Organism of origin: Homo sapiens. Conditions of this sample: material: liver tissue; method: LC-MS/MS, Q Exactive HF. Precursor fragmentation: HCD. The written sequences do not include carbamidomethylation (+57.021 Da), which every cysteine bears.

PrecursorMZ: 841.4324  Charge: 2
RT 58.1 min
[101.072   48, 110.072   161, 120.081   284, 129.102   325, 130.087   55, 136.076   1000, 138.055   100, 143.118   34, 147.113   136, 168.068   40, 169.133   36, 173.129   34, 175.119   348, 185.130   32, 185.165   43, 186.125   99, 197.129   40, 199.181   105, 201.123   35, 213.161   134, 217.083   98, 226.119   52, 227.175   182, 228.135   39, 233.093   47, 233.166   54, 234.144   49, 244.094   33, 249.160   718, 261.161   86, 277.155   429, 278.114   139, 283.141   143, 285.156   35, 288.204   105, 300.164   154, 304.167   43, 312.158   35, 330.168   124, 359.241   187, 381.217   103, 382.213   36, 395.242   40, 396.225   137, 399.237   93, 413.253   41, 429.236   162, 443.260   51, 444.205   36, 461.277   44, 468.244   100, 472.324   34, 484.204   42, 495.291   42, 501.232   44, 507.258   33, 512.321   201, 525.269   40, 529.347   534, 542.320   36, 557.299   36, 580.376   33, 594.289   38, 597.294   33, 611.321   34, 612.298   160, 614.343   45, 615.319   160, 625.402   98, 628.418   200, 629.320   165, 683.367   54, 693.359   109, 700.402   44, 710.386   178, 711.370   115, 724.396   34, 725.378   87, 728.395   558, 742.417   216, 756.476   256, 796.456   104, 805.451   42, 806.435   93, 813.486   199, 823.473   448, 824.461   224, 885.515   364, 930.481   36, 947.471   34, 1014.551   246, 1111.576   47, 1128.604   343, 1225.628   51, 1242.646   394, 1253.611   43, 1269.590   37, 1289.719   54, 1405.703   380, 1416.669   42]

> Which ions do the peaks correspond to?
imm. Y = 136.076; a2+ = 249.160; y5+ = 529.347; b2+ = 277.155; y11+ = 1242.646; y12+ = 1405.703; y8+ = 885.515; y1+ = 175.119; y10+ = 1128.604; y7+ = 756.476; y9+ = 1014.551; y5-NH3+ = 512.321; y6+ = 628.418; y3+ = 359.241; int. YN = 278.114; y2+ = 288.204; y8++ = 443.260; y11-NH3+ = 1225.628; imm. Q = 101.072; y10-NH3+ = 1111.576; int. QV = 228.135; int. QVG = 285.156; y4+ = 472.324; int. NE = 244.094; int. LA = 185.130

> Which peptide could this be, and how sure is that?
YLYNNEEQVGLAIR
Certainty: 99%

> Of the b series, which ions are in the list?
b2.

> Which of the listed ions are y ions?
y1, y2, y3, y4, y5, y6, y7, y8, y9, y10, y11 and y12.

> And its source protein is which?
Aldo-keto reductase family 1 member C4 (AKR1C4, P17516), residues 53 to 66.

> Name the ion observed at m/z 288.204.
The peak at m/z 288.204 comes from y2+, that is, the last 2 residues (IR), charge 1+.